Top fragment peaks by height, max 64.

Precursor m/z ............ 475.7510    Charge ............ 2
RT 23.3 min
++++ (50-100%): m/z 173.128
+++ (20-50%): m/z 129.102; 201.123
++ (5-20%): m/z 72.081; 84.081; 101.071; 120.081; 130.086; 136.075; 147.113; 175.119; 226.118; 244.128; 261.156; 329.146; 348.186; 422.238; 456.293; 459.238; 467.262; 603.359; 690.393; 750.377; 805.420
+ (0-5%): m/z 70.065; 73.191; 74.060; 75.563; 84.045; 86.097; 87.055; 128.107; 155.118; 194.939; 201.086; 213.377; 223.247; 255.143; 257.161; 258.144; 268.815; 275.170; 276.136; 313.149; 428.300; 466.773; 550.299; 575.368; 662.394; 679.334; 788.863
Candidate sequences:
1) TVAEQFQK (firm)
Calculated mass: 949.4869 Da
Intensity explained: 68%
Bonds covered: 6 of 7
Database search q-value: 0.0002
Measured neutral mass: 949.487 Da
Marked peaks: V immonium at 72.081, a1 at 74.060, E-H2O immonium at 84.045, K-NH3 immonium at 84.081, Q immonium at 101.071, F immonium at 120.081, y1-H2O at 129.102, y1-NH3 at 130.086, y1 at 147.113, a2 at 173.128, int. AE at 201.086, b2 at 201.123, y2-H2O at 257.161, y2-NH3 at 258.144, y2 at 275.170, int. QF at 276.136, int. AEQ at 329.146, y3 at 422.238, y4 at 550.299, y5 at 679.334, y6 at 750.377

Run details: The analysed material came from Maribacter sp. MAR_2009_72. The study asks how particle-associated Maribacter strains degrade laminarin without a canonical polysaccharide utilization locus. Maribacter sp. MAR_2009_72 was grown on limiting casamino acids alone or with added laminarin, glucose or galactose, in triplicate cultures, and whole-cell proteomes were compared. Conditions of this sample: strain: MAR_2009_72 (DSM 29384); material: cells; medium: HaHa_100V with 0.3 g/L casamino acids; treatment: galactose; dose: 2 g/L; time: harvest at OD600 0.25. Enzyme used for proteolysis: trypsin. Instrument: Q Exactive HF, HCD.